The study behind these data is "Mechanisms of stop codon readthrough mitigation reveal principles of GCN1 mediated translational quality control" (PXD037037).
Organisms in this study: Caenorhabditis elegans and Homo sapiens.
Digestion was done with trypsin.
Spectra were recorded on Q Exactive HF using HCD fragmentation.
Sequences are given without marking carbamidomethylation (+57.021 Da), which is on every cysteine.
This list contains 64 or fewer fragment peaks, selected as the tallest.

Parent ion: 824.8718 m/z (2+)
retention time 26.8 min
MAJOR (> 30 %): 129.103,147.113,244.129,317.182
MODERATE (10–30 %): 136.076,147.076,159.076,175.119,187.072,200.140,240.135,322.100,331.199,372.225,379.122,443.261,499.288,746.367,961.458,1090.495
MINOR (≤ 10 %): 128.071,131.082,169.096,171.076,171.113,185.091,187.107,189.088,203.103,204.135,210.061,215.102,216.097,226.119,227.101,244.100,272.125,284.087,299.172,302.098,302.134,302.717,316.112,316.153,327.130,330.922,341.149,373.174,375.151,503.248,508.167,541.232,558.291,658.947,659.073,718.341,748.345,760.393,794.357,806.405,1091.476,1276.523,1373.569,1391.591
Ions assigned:
147.076 → y1 +Q
244.129 → y2 +P
372.225 → y3 +K
443.261 → y4 +A
558.291 → y5 +D
746.367 → y7 +ST
961.458 → y9 +SQ
1090.495 → y10 +E
1391.591 → y13 +DGE
159.076 → b2 +AS
373.174 → b4 +VD
226.119 → y2-H2O
227.101 → y2-NH3
1373.569 → y13-H2O
240.135 → b3-H2O
131.082 → a2
272.125 → internal VDG
284.087 → internal DGE-H2O
302.098 → internal DGE
302.134 → internal SVD
316.112 → internal GEE
375.151 → internal STDA
ID: ASVDGEESQSTDAKPQ (0.99)
PTMs: none
Theoretical neutral mass: 1647.7224 Da
Precursor error: +4.0 ppm
Neutral mass: 1647.729 Da
Specificity: one end was not made by the enzyme
Order not shown by the fragments: A1-S2, G5-E6, S8-Q9, S10-T11